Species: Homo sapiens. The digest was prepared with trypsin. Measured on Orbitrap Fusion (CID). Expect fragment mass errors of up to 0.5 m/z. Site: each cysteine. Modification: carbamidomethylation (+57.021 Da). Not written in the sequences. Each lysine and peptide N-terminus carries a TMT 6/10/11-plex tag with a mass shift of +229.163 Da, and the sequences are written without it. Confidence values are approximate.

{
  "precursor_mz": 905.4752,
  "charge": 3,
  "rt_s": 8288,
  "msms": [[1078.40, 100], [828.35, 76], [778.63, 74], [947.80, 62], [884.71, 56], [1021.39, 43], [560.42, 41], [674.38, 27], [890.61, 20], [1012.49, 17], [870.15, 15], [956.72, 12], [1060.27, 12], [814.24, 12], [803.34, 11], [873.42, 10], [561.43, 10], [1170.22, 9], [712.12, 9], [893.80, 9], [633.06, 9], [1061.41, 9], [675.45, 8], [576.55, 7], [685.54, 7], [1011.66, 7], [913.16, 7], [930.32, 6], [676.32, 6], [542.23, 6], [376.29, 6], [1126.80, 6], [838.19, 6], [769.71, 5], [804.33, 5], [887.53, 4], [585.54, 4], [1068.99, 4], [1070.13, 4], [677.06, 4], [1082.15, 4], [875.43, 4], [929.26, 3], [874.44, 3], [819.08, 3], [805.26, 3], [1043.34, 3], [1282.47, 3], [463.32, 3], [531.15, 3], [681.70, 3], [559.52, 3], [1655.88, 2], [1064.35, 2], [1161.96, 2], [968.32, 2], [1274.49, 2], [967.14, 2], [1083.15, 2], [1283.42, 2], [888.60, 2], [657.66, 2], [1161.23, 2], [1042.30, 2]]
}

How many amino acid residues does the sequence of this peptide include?
Residues: 21.

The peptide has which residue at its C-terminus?
Lysine [K].

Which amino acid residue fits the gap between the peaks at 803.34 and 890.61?
The difference is 87.27, which corresponds to serine (S), residue mass 87.03.

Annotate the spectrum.
y1 +K (376.29), y2 +S (463.32), y3 +P (560.42), y4 +N (674.38), y5 +E (803.34), y6 +S (890.61), b8++ (585.54), b10++ +LS (685.54), b12++ +AD (778.63), b13++ +V (828.35), b14++ +L (884.71), b15++ +G (913.16), b16++ +S (956.72), b17++ +E (1021.39), b18++ +N (1078.40), b19++ +P (1126.80), b20++ +S (1170.22), y6-NH3 (873.42), b9-H2O++ (633.06), b11-H2O++ (712.12), b13-H2O++ (819.08), b20-H2O++ (1161.23), y7 or b16-H2O++ (947.80), b17-H2O++ or b17-NH3++ (1012.49), y4 isotope (675.45), y5 isotope (804.33)

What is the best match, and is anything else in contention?
LHVCEVDSLSADVLGSENPSK
Reliability: firm

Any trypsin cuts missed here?
Zero.

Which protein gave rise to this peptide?
Nuclear pore complex protein Nup85 (NUP85, Q9BW27), residues 172 to 192.